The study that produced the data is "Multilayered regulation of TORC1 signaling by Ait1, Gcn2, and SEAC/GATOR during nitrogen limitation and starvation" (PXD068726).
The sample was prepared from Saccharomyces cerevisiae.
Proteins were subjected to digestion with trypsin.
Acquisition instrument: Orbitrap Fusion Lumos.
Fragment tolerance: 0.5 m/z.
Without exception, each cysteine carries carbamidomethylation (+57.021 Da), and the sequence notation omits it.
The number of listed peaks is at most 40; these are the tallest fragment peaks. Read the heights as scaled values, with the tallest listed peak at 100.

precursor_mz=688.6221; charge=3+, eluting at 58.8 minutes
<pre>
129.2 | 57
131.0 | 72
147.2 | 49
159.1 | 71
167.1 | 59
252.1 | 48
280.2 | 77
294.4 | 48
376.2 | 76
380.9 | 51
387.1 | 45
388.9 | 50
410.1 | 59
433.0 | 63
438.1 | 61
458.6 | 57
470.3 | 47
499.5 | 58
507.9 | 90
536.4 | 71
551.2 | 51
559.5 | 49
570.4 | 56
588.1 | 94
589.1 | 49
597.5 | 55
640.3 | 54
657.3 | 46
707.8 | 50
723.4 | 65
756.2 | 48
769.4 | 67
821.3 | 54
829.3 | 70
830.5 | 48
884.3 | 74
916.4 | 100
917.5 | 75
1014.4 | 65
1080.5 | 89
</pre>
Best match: SAS[+79.9663]PINTNNASGDS[+79.9663]PDTKK [probable, 90%]
PTMs: phosphorylation on S3 and phosphorylation on S14
Explained intensity: 23%
Bonds covered: 7 of 18
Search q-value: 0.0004
Precursor neutral mass: 2062.844 Da
Residues whose order the peaks leave open: S1-A2, S3-P4, I5-N6, N8-A10, S11-D16, T17-K18
Marked peaks:
y1 147.2
y3 376.2
y9 1014.4
y9^2+ 507.9
y12^2+ 657.3
y13^2+ 707.8
y15^2+ 821.3
b2 159.1
a2 131.0